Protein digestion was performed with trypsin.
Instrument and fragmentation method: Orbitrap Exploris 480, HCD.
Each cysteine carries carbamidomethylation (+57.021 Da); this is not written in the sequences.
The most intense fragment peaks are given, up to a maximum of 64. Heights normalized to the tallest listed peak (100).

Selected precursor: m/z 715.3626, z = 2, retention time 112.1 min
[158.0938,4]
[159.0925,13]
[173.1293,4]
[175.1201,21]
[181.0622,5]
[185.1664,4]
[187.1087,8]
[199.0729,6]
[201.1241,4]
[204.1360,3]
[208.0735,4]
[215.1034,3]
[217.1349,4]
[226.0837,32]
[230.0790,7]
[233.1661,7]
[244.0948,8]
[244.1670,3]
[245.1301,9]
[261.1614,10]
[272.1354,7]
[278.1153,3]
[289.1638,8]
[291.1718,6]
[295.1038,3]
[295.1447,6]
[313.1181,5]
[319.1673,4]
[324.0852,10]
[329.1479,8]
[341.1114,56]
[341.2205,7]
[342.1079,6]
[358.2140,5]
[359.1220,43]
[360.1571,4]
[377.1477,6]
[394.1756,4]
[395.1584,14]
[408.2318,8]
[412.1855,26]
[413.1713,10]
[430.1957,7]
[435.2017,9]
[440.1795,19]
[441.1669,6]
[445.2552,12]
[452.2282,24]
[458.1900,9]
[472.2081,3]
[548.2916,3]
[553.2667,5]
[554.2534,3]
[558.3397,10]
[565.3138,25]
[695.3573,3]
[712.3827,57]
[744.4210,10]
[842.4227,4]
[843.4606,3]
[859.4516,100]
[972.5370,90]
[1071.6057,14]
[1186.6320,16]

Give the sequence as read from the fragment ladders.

The neutral mass is 1428.711 Da for the 2+ precursor at m/z 715.3626.

y ions in order from the C-terminus, measured from water plus a proton (19.018):
y1 175.1201: +156.1023 = R
y2 289.1638: +114.0437 = N
y3 452.2282: +163.0644 = Y
y4 565.3138: +113.0856 = L/I
y5 712.3827: +147.0689 = F
y6 859.4516: +147.0689 = F
y7 972.5370: +113.0854 = L/I
y8 1071.6057: +99.0687 = V
y9 1186.6320: +115.0263 = D
Between the last y ion and the whole peptide (MH+): 243.09 = a gap that could be D + Q, or E + N, or G + W

The b ions, taken from the N-terminus, build up from a proton (1.007):
b2 244.0948: +243.0875 = a gap that could be D + Q, or E + N, or G + W
b3 359.1220: +115.0272 = D
b4 458.1900: +99.0680 = V

Result: [gap 243.0875]DVLFFLYNR, incomplete where a mass is shown. Read L as L or I.

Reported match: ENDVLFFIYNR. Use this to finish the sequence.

243.0875: EN, 243.086 by calculation
Whole peptide: calculated 1428.704 Da, measured 1428.711.

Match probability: 0.99
Peaks accounted for: y1-NH3 158.09, y1 175.12, internal-DV-CO 187.11, internal-DV 215.10, b2-H2O 226.08, internal-ND 230.08, internal-LF-CO 233.17, b2 244.09, internal-LF 261.16, y2-NH3 272.14, internal-YN 278.12, y2 289.16, internal-FF 295.14, internal-NDV 329.15, b3-H2O 341.11, b3 359.12, internal-LFF 408.23, a4 430.20, y3-NH3 435.20, b4-H2O 440.18, b4-NH3 441.17, y3 452.23, b4 458.19, y4-NH3 548.29, b5-H2O 553.27, b5-NH3 554.25, y4 565.31, y5-NH3 695.36, y5 712.38, y6-NH3 842.42, y6 859.45, y7 972.54, y8 1071.61, y9 1186.63